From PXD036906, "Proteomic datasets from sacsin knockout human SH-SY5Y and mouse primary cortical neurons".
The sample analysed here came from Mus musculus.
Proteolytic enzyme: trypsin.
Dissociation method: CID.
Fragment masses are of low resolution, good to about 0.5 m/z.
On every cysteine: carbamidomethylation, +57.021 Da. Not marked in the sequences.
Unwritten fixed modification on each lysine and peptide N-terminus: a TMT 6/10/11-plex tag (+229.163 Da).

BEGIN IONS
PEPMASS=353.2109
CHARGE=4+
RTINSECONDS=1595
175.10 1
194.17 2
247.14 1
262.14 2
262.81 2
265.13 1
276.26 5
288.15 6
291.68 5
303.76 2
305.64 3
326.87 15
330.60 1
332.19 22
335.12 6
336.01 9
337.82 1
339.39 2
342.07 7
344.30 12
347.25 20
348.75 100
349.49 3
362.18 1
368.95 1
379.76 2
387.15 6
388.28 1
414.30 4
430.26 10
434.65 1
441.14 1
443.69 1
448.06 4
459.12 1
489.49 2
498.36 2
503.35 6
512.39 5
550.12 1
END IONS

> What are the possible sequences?
ALHTAYHVLR
Assignment confidence: high, 99%
Next best: n/a

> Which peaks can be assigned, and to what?
194.17 y3²⁺, 276.26 b3²⁺, 288.15 y2, 326.87 b4²⁺, 336.01 b7-H2O³⁺ or y5-NH3²⁺, 344.30 y5²⁺, 348.75 precursor-H2O⁴⁺, 379.76 y6²⁺, 387.15 y3, 388.28 y3 iso1, 414.30 b2, 430.26 y7²⁺, 512.39 b7²⁺

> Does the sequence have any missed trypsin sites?
The peptide contains none.